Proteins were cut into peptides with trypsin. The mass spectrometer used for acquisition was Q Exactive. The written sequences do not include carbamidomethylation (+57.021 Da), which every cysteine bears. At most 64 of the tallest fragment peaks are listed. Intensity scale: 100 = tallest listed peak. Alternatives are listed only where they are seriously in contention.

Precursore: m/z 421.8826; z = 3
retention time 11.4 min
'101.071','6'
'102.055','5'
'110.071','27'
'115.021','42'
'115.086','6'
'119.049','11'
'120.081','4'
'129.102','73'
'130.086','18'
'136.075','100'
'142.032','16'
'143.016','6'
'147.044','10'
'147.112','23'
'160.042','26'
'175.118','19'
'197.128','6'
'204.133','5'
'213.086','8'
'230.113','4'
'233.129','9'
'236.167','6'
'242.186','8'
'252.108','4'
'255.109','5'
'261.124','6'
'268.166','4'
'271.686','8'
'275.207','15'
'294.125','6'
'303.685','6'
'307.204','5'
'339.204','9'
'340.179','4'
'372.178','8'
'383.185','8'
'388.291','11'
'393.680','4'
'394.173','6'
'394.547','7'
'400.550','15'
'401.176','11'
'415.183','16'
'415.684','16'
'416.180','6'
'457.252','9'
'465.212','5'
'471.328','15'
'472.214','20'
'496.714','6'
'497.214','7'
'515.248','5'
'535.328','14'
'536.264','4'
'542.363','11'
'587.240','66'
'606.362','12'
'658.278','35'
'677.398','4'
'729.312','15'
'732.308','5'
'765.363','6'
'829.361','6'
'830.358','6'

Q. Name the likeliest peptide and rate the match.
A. DREADAAM[Oxidation]IKK
Match confidence: confident
Alternative assignments: none in contention

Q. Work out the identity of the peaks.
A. 102.055 = imm E, 129.102 = y1-H2O, 130.086 = y1-NH3, 147.112 = y1, 236.167 = y4-CH4SO++, 255.109 = b2-NH3, 268.166 = y4++, 271.686 = y5-CH4SO++, 275.207 = y2, 294.125 = b5++, 303.685 = y5++, 307.204 = y6-CH4SO++, 339.204 = y6++, 388.291 = y3, 400.550 = p-CH4SO+++, 401.176 = b3, 471.328 = y4-CH4SO, 472.214 = b4, 535.328 = y4, 542.363 = y5-CH4SO, 587.240 = b5, 606.362 = y5, 658.278 = b6, 677.398 = y6, 729.312 = b7

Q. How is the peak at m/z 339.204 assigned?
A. m/z 339.204: y6++, the last 6 residues (AAMIKK), charge 2+.

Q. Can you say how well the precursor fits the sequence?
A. The calculated m/z comes out at 421.8836, for an error of -2.3 ppm.

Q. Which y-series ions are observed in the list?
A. y1, y2, y3, y4, y5 and y6.